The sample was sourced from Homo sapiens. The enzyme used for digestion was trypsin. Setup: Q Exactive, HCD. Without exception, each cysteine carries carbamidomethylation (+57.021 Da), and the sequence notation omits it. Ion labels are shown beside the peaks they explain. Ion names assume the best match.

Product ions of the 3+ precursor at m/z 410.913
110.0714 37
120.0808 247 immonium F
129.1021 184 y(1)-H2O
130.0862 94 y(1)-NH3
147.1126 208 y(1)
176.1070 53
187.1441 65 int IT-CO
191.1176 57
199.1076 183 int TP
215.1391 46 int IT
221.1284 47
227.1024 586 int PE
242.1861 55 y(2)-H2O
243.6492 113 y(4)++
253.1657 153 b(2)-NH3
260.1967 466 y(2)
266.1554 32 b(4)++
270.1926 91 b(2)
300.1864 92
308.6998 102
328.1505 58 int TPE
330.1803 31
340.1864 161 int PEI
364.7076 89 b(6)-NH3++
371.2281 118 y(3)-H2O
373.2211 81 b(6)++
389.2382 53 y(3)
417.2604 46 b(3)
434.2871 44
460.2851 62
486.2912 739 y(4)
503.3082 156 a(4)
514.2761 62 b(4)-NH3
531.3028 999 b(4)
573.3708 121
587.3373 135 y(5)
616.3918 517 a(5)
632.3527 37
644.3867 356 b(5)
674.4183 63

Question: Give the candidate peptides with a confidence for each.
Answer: LRFNITPEIK
Confidence: almost certain, 99%

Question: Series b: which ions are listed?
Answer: b2, b3, b4, b5 and b6.

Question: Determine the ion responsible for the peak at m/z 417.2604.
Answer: At m/z 417.2604: b(3), corresponding to the first 3 residues (LRF), charge 1+.

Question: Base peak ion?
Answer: m/z 531.3028 is assigned as b(4), that is, the first 4 residues (LRFN), charge 1+.

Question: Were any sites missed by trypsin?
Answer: The enzyme failed to cut after R2, giving a count of 1.